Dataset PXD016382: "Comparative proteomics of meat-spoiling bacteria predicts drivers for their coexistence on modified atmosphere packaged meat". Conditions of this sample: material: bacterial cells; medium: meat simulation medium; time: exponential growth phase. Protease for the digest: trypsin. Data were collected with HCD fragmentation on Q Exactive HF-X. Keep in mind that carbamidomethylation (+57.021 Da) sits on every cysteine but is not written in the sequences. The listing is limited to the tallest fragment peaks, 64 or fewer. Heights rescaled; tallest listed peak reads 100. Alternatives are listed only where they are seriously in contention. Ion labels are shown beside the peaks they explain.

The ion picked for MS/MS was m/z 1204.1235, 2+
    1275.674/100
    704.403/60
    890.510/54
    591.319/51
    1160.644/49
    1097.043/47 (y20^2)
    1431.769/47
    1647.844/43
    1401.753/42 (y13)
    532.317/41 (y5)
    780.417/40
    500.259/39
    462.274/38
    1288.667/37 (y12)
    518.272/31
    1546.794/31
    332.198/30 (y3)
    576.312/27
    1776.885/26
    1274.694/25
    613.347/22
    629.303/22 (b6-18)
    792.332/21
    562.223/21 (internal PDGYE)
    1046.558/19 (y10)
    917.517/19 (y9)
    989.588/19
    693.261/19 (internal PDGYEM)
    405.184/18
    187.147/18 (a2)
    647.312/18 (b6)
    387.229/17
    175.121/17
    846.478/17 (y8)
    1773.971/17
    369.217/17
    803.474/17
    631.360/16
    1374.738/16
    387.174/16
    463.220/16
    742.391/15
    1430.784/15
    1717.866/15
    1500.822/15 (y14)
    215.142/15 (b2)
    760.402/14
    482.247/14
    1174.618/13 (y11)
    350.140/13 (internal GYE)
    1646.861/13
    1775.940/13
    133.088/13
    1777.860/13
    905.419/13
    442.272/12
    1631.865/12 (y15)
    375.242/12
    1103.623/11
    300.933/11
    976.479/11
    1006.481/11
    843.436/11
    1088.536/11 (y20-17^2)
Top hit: TLPDGYEMVLNQEASNISLGQK
Chance of being right: 0.90
Formula: C103H167N27O37S | Precursor error: +24.4 ppm | Explained intensity: 28% | Bonds covered: 12 of 21 | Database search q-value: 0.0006 | From protein: ABC transporter ATP-binding protein (CKN69_11295, A0A2R8A0X0) | Residues: 472-493 | Organism: Carnobacterium divergens | Observed mass: 2406.232 Da
Likely co-fragmented peptide: LTATMLETDGVNGNVSVIESTVR (2+), giving y1 175.121, y3 375.242, b4 387.229, y4 462.274, b5 518.272, y5 591.319, b6 631.360, y6 704.403, b7 760.402, y7 803.474, y8 890.510, b9 976.479, y10 1103.623, y11 1160.644, y12 1274.694, y14 1430.784, y16 1646.861